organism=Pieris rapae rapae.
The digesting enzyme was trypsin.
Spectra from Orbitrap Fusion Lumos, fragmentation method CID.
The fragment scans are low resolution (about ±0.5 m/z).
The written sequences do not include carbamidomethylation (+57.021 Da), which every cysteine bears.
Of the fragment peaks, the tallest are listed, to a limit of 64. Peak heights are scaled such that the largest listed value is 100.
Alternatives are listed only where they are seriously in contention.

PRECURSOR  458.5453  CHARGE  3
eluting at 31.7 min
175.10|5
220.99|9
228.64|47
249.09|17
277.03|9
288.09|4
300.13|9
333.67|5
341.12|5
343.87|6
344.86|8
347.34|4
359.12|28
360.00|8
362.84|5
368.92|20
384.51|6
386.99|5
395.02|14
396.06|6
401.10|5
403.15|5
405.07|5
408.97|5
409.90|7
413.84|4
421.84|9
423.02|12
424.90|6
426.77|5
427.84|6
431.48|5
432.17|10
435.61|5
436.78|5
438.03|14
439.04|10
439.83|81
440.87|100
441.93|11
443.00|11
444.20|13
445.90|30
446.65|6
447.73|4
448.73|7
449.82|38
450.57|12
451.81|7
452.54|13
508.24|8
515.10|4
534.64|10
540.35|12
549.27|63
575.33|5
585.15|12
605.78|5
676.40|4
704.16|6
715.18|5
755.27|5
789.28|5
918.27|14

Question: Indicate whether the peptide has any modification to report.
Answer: Nope.

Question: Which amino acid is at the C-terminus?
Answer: Arginine, written R.

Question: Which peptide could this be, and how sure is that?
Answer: YIGHCSAEPPSR
Confidence: firm, 99%
Also possible: none found

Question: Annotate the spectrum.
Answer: 175.10 -> y1, 228.64 -> y4^2, 249.09 -> a2, 277.03 -> b2, 341.12 -> y3-H2O, 359.12 -> y3, 360.00 -> y3 iso1, 395.02 -> b7^2, 508.24 -> b9^2, 540.35 -> y10-H2O^2, 549.27 -> y10^2, 585.15 -> y5, 605.78 -> y11^2, 789.28 -> b7, 918.27 -> b8

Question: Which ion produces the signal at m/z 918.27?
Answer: m/z 918.27 = b8; the first 8 residues (YIGHCSAE), charge 1+.